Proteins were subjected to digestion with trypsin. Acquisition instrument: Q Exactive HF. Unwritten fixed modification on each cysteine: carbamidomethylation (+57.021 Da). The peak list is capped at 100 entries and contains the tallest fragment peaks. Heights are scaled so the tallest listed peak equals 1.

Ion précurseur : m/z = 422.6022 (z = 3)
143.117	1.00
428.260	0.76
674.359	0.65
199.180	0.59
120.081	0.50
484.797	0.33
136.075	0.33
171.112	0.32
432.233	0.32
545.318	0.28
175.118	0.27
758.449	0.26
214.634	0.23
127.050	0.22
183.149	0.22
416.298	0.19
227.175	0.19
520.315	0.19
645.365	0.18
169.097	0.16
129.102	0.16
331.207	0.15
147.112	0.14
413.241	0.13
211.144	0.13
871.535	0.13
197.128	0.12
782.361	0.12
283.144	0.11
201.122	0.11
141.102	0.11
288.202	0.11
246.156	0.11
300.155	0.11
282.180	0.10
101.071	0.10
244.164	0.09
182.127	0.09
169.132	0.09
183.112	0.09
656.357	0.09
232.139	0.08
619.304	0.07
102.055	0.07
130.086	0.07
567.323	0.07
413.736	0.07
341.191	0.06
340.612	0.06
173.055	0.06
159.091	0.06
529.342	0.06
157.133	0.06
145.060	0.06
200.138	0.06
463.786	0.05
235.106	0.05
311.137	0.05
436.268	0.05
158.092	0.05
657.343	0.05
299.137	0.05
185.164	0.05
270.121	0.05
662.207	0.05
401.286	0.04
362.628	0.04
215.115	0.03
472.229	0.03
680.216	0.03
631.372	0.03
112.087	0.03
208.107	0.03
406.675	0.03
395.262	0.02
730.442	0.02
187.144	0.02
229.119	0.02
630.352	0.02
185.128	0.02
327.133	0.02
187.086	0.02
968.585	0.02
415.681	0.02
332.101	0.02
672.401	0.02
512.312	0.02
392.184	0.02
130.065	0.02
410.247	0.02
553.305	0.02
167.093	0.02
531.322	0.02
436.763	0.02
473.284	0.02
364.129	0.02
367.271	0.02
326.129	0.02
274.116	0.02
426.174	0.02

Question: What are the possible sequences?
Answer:
  LIAPIINDIRK, 99%

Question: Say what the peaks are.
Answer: 112.087 -> imm(R-NH3), 129.102 -> y(1)-H2O, 130.086 -> y(1)-NH3, 147.112 -> y(1), 199.180 -> a(2), 200.138 -> y(3)-NH3++, 227.175 -> b(2), 282.180 -> int IAP, 367.271 -> a(4), 395.262 -> b(4), 416.298 -> y(3), 436.268 -> y(7)++, 484.797 -> y(8)++, 520.315 -> y(9)++, 531.322 -> y(4), 645.365 -> y(5), 758.449 -> y(6), 871.535 -> y(7), 968.585 -> y(8)

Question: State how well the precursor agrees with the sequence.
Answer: Expected m/z 422.6028; deviation -1.5 ppm.

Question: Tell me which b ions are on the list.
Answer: b2 and b4.

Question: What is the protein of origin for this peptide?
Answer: DM10 domain-containing protein (100122356, A0A7M7GFU5), residues 233 to 243.

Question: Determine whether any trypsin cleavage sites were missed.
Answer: After R10; 1 in total.